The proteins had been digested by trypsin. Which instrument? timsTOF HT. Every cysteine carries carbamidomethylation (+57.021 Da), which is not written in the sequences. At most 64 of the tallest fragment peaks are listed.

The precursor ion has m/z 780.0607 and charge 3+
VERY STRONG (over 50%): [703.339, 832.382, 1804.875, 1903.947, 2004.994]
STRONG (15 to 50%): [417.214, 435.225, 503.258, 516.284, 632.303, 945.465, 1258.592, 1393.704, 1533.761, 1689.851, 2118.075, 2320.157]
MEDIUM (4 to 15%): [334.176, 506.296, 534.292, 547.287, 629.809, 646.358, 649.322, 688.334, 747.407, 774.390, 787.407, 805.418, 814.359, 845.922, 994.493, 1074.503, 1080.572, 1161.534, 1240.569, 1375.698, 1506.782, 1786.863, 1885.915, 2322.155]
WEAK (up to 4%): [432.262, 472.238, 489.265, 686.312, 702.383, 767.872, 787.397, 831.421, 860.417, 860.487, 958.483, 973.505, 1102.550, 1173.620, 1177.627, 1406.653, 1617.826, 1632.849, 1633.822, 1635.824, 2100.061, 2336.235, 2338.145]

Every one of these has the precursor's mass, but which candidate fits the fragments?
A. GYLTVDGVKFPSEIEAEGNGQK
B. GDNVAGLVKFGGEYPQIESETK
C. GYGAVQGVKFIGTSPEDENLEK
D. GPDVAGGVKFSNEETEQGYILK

The answer is A, GYLTVDGVKFPSEIEAEGNGQK.

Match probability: 99%
Matched peaks: 2004.994 y(19)+; 1804.875 y(17)+; 1903.947 y(18)+; 832.382 y(8)+; 703.339 y(7)+; 1258.592 y(12)+; 1689.851 y(16)+; 1533.761 y(14)+; 2118.075 y(20)+; 632.303 y(6)+; 503.258 y(5)+; 945.465 y(9)+; 516.284 b(5)-H2O+; 417.214 b(4)-H2O+; 1393.704 b(13)+; 435.225 b(4)+; 1080.572 b(10)+; 774.390 precursor-NH3+++; 1786.863 y(17)-H2O+; 334.176 b(3)+; 1375.698 b(13)-H2O+; 1161.534 y(11)+; 1885.915 y(18)-H2O+; 688.334 b(7)-H2O+; 649.322 b(6)+; 534.292 b(5)+; 994.493 y(19)-NH3++; 1074.503 y(10)+; 805.418 b(8)+; 506.296 a(5)+; 629.809 y(12)++; 1240.569 y(12)-H2O+; 1506.782 b(14)+; 2100.061 y(20)-H2O+; 1177.627 b(11)+; 686.312 y(7)-NH3+; 1635.824 b(15)+; 787.397 b(8)-H2O+; 432.262 int. GVKF; 1617.826 b(15)-H2O+